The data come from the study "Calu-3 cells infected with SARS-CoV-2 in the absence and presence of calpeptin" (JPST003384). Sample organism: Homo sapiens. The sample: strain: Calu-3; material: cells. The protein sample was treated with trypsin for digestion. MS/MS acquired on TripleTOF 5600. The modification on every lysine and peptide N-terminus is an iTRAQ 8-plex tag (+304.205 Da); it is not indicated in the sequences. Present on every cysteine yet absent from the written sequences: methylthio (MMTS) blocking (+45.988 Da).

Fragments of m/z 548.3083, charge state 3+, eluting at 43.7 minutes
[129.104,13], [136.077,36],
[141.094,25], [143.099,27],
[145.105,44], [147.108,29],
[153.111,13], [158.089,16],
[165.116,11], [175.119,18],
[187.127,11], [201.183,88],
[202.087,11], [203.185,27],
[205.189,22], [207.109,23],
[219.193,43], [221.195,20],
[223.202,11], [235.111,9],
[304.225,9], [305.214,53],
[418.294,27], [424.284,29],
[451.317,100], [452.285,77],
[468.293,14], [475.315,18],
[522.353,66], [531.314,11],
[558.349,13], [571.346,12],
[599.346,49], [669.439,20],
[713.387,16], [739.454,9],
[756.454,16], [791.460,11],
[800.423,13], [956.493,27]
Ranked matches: {"FFNSSSFAK": "99%"}
Modifications: only the fixed ones; Molecular formula: C63[13C]14H115N17[15N]2O20; Theoretical neutral mass: 1641.8976 Da; Error: +3.3 ppm; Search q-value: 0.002; Source protein: Protein ITPRID2 (ITPRID2, P28290); Species: Homo sapiens; Residues whose order the peaks leave open: S6-F7
Marked peaks:
305.214 → whole tag
424.284 → a1
451.317 → y1
452.285 → b1
522.353 → y2
571.346 → a2
599.346 → b2
713.387 → b3
756.454 → y4
800.423 → b4